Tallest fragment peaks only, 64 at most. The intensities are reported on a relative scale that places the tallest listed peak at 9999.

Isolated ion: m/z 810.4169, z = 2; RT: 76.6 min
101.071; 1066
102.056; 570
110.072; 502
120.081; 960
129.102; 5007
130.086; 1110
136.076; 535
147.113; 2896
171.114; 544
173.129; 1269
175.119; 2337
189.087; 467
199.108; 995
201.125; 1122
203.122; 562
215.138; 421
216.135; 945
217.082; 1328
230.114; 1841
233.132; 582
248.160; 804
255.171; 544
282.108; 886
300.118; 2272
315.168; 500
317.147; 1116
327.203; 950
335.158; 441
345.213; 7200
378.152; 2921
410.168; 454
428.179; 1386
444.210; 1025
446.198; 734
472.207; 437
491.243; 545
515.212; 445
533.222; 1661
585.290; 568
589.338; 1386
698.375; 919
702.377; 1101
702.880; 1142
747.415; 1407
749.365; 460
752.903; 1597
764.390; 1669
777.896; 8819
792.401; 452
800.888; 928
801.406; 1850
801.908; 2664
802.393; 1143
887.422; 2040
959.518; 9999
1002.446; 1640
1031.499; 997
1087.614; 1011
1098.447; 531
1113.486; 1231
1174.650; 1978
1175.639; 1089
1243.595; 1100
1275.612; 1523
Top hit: DTTQSKPVSSPFPTK (99%)
Chemical formula: C71H114N18O25
Calculated mass: 1618.8203 Da
Mass error: -0.6 ppm
Source protein: Nuclear pore complex protein Nup50 (NUP50, Q9UKX7)
Position in protein: 306-320
Protein's organism: Homo sapiens
Stretches of unproven order: T3-Q4, P7-S10, P11-F12
Ion assignments:
959.52,y9+
345.21,y3+
129.10,y1-H2O+
147.11,y1+
801.91,precursor-NH3++
300.12,b3-H2O+
1174.65,y11+
801.41,precursor-H2O++
230.11,int. TQ
533.22,b5+
752.90,y14++
1275.61,b12+
428.18,b4-H2O+
589.34,y5+
217.08,b2+
702.88,y13++ M+1
317.15,int. TQS
130.09,y1-NH3+
702.38,y13++
101.07,imm. Q
1087.61,y10+
1031.50,b10+
199.11,int. PT
120.08,imm. F
327.20,y3-H2O+
216.14,int. SK
248.16,y2+
171.11,int. PT-CO
189.09,a2+
515.21,b5-H2O+

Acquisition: The sample under study is from Homo sapiens. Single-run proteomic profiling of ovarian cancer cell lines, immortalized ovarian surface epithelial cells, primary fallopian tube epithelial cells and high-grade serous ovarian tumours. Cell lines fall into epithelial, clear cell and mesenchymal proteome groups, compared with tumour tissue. Conditions of this sample: material: cell line; strain: A2780. Peptides were generated by digestion with trypsin. Fragmentation: HCD.